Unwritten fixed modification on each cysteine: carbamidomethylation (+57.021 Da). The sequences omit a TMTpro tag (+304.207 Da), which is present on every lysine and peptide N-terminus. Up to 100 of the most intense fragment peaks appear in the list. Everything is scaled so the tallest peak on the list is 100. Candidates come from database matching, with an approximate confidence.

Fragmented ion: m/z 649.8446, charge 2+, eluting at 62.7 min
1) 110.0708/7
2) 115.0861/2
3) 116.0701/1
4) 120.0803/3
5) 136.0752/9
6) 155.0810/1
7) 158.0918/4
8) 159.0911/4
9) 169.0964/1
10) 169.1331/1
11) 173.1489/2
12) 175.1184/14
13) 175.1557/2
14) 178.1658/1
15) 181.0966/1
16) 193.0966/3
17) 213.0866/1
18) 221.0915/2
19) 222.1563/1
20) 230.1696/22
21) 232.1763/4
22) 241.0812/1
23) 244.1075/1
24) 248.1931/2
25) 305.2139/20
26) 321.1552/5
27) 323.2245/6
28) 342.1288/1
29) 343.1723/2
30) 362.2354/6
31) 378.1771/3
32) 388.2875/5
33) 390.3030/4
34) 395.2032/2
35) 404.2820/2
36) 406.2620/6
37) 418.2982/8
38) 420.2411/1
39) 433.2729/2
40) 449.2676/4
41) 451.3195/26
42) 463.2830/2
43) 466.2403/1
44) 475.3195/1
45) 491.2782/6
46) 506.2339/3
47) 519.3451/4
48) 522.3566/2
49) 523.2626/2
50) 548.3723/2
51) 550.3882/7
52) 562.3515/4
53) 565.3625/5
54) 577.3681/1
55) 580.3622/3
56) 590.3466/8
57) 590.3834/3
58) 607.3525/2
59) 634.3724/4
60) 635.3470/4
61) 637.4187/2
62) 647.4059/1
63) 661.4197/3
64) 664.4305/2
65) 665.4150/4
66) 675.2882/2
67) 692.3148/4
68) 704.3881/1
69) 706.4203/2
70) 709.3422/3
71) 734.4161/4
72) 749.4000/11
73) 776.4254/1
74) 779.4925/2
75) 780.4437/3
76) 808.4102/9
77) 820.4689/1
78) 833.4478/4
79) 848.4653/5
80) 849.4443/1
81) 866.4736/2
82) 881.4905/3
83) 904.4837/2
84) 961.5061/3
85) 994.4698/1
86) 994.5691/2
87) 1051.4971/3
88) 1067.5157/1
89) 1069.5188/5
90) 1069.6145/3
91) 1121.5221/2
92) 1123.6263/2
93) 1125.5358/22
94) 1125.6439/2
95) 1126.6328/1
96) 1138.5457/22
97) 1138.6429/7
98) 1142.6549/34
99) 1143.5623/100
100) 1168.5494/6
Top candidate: GEVWGAGYR (prob. 99%)
Precursor mass error: +0.5 ppm
Bonds covered: 8 of 8
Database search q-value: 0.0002
Organism: Mus musculus
Order taken from the database: none
Interpreted peaks: intact tag = 305.21 | y1 = 175.12 | y7 = 808.41 | immonium Y = 136.08 | b3 = 590.35 | b2 = 491.28 | b1 = 362.24 | y2-NH3 = 321.16 | immonium W = 159.09 | y6-NH3 = 692.31 | y1-NH3 = 158.09 | b5 = 833.45 | a3 = 562.35 | b7 = 961.51 | y3-NH3 = 378.18 | y5-NH3 = 506.23 | y6 = 709.34 | y5 = 523.26 | b6 = 904.48 | a2 = 463.28 | y3 = 395.20 | b4 = 776.43 | y4 = 466.24

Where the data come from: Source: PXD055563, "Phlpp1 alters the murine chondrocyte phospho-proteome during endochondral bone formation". The analysed material came from Mus musculus. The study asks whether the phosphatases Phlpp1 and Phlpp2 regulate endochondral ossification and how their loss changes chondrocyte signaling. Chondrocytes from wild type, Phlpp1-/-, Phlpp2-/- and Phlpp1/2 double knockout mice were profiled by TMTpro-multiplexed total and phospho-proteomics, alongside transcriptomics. Conditions of this sample: material: chondrocytes; extract: total protein (unenriched); fraction: 03. Enzymatic digestion was performed using trypsin. Run on Orbitrap Fusion Lumos.